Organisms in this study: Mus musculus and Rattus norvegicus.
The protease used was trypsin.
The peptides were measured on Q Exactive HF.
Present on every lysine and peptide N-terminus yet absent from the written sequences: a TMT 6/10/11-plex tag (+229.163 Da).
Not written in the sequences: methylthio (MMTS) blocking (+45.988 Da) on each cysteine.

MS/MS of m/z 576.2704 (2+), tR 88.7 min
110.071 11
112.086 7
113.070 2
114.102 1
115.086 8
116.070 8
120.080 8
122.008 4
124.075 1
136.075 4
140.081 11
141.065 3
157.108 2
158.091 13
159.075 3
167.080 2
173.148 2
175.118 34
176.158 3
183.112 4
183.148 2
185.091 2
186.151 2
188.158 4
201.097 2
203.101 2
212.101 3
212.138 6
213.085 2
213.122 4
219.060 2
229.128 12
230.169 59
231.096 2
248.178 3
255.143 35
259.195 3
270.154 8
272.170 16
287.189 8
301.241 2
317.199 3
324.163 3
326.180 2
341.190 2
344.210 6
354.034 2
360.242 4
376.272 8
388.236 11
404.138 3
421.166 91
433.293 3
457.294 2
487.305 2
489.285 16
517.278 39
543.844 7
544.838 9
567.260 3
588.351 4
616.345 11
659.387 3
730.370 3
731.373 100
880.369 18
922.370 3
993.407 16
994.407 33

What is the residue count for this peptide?
8 residues long.

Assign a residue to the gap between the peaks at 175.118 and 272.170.
A difference of 97.052 is observed; it matches proline (P), residue mass 97.053.

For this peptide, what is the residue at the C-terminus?
Arginine, R.

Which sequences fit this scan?
GTEVDCPR (0.99)

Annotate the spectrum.
  112.086 immonium R-NH3
  157.108 y1-H2O
  158.091 y1-NH3
  175.118 y1
  203.101 int TE-CO
  213.085 int TE-H2O
  230.169 cleaved tag
  231.096 int TE
  255.143 y2-NH3
  259.195 a1
  272.170 y2
  287.189 b1
  360.242 a2
  388.236 b2
  404.138 y3-NH3
  421.166 y3
  489.285 a3
  517.278 b3
  567.260 p-H2O^2
  588.351 a4
  616.345 b4
  731.373 b5
  880.369 b6

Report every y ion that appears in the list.
y1, y2 and y3.

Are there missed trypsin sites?
No missed sites.